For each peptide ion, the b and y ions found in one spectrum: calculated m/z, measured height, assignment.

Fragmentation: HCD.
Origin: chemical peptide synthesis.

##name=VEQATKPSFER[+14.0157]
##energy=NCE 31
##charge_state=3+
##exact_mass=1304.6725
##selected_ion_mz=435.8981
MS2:
189.135:8 y(1)+
229.118:12 b(2)+
318.177:2 y(2)+
325.169:7 y(5)++
357.177:2 b(3)+
389.216:7 y(6)++
439.740:3 y(7)++
465.246:3 y(3)+
475.259:10 y(8)++
539.288:7 y(9)++
552.278:9 y(4)+
603.809:10 y(10)++
649.330:100 y(5)+
777.425:9 y(6)+
878.473:14 y(7)+
949.510:7 y(8)+

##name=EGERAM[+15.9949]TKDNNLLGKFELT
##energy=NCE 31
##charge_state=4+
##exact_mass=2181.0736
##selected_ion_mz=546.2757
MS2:
120.066:76 y(1)+
187.071:2 b(2)+
233.150:10 y(2)+
404.234:4 y(7)++
459.214:1 b(12)+++
460.219:1 b(8)++
472.215:5 b(4)+
509.261:4 y(4)+
517.732:3 b(9)++
543.252:5 b(5)+
574.754:8 b(10)++
607.637:5 b(16)+++
631.775:85 b(11)++
637.356:6 y(5)+
650.651:20 b(17)+++
666.010:2 y(17)+++
685.018:3 y(18)+++
688.317:17 b(12)++
690.288:8 b(6)+
694.377:100 y(6)+
696.380:9 y(12)++
744.859:7 b(13)++
791.335:8 b(7)+
807.461:58 y(7)+
837.417:7 b(15)++
910.952:2 b(16)++
919.430:3 b(8)+
975.473:2 b(17)++

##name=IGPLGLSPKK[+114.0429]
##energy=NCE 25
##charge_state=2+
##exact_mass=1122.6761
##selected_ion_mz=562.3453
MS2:
171.113:2 b(2)+
261.156:5 y(1)+
268.166:10 b(3)+
381.250:10 b(4)+
389.251:2 y(2)+
438.271:11 b(5)+
477.293:100 y(8)++
486.303:16 y(3)+
505.803:38 y(9)++
551.355:13 b(6)+
573.336:31 y(4)+
638.387:4 b(7)+
686.420:16 y(5)+
743.441:51 y(6)+
856.525:8 y(7)+
863.535:3 b(9)+
953.578:3 y(8)+
1010.599:7 y(9)+

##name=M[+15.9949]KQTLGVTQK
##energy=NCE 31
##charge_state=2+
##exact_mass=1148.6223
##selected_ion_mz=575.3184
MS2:
147.113:34 y(1)+
275.171:20 y(2)+
276.138:73 b(2)+
338.178:1 b(6)++
376.219:61 y(3)+
387.713:4 b(7)++
404.196:40 b(3)+
438.236:5 b(8)++
475.287:15 y(4)+
501.801:19 y(9)++
505.244:11 b(4)+
532.309:71 y(5)+
618.328:16 b(5)+
645.393:33 y(6)+
675.349:8 b(6)+
746.441:93 y(7)+
774.418:22 b(7)+
874.499:100 y(8)+
1002.594:11 y(9)+

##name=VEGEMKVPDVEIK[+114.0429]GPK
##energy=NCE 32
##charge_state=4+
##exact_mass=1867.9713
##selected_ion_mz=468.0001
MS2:
147.113:44 y(1)+
229.118:62 b(2)+
244.166:23 y(2)+
286.140:10 b(3)+
301.187:100 y(3)+
415.182:11 b(4)+
493.237:15 b(9)++
543.325:84 y(4)+
548.803:28 y(9)++
598.338:9 y(10)++
656.409:67 y(5)+
674.318:31 b(6)+
773.386:25 b(7)+
785.452:39 y(6)+
792.427:11 y(13)++
884.520:15 y(7)+
985.466:33 b(9)+
999.547:14 y(8)+
1096.600:27 y(9)+

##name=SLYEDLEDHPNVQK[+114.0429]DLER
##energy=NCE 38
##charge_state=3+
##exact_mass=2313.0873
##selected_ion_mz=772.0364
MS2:
175.119:29 y(1)+
201.123:35 b(2)+
304.162:5 y(2)+
417.246:20 y(3)+
532.273:9 y(4)+
606.820:7 y(9)++
675.350:5 y(10)++
774.410:12 y(5)+
902.469:13 y(6)+
911.440:6 y(14)++
1001.537:10 y(7)+
1057.493:9 y(16)++
1115.580:11 y(8)+
1212.633:100 y(9)+
1349.692:8 y(10)+

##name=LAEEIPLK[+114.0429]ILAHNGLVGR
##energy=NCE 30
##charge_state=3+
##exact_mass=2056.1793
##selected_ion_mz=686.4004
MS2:
175.119:2 y(1)+
185.128:12 b(2)+
232.140:2 y(2)+
314.171:6 b(3)+
331.209:1 y(3)+
376.712:1 y(7)++
443.214:18 b(4)+
501.314:9 y(5)+
525.314:1 y(10)++
556.298:3 b(5)+
615.357:4 y(6)+
646.383:7 y(11)++
702.925:4 y(12)++
751.452:100 y(13)++
807.994:12 y(14)++
823.453:8 y(8)+
863.996:1 b(15)++
872.515:7 y(15)++
936.537:8 y(9)+
937.036:10 y(16)++
972.555:6 y(17)++
1049.621:5 y(10)+
1291.759:1 y(11)+
1501.896:1 y(13)+